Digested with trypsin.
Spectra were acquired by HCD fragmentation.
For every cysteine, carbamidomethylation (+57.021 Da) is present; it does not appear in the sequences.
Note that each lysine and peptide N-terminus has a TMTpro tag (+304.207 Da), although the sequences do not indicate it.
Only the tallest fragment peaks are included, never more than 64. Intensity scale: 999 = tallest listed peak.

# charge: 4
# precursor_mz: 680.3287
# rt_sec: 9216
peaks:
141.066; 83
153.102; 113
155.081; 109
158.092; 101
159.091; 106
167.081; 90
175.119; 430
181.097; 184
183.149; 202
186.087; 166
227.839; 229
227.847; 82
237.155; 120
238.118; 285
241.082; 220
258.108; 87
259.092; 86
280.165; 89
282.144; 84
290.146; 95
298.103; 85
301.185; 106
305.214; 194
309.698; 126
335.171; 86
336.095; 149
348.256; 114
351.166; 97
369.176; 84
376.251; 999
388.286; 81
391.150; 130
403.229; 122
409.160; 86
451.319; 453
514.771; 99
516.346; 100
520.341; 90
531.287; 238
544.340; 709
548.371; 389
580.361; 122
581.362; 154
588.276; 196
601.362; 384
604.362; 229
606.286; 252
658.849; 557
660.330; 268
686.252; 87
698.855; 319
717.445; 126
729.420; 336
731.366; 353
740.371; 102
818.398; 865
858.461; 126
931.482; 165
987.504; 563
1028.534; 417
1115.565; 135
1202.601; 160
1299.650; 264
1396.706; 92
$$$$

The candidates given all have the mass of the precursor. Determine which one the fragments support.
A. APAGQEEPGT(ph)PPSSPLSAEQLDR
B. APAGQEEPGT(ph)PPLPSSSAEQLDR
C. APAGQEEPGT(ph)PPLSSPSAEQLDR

Answer: A

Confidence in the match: confident
Fragment matches: PG internal = 155.08, y1-NH3 = 158.09, y1 = 175.12, GQ internal = 186.09, EE-H2O internal = 241.08, QE internal = 258.11, EE internal = 259.09, PPS internal = 282.14, y2 = 290.15, tag ion = 305.21, PGT(ph) internal = 336.10, a1 = 348.26, PPSS internal = 369.18, b1 = 376.25, y3 = 403.23, y9++ = 514.77, a3 = 516.35, y4 = 531.29, b3 = 544.34, b4 = 601.36, y5 = 660.33, y13++ = 698.86, b5 = 729.42, y6 = 731.37, y14-H3PO4++ = 740.37, y7 = 818.40, b6 = 858.46, y8 = 931.48, b7 = 987.50, y9 = 1028.53, y10 = 1115.57, y11 = 1202.60, y12 = 1299.65, y13 = 1396.71